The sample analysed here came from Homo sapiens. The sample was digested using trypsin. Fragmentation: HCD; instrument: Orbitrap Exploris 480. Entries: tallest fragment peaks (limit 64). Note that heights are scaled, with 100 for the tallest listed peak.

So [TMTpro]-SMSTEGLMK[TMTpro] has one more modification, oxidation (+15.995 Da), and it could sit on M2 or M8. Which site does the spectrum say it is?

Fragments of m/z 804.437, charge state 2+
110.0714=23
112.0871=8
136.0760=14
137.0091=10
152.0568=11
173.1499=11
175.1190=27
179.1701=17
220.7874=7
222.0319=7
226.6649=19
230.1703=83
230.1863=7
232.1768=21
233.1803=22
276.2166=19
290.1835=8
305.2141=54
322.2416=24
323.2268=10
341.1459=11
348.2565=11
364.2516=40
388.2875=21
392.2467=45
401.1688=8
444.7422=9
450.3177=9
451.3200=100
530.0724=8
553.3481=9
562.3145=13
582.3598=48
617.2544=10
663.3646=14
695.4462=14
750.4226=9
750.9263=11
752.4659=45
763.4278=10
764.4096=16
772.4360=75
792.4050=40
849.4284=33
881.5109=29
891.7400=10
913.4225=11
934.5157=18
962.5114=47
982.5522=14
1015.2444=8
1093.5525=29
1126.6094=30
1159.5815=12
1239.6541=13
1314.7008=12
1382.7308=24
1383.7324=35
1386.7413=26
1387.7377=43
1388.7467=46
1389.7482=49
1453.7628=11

The answer is M2, corresponding to [TMTpro]-SM[Oxidation]STEGLMK[TMTpro]. Ion(s) y2 at 582.3598, y4 at 752.4659 and y5 at 881.5109: match for M2, no match for M8.

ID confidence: almost certain, 99%
What each peak is: 305.2141 cleaved tag, 364.2516 a1, 392.2467 b1, 451.3200 y1, 562.3145 b3-CH4SO, 582.3598 y2, 663.3646 b4-CH4SO, 695.4462 y3, 752.4659 y4, 772.4360 precursor-CH4SO^2, 792.4050 b5-CH4SO, 849.4284 b6-CH4SO, 881.5109 y5, 913.4225 b6, 962.5114 b7-CH4SO, 982.5522 y6, 1093.5525 b8-CH4SO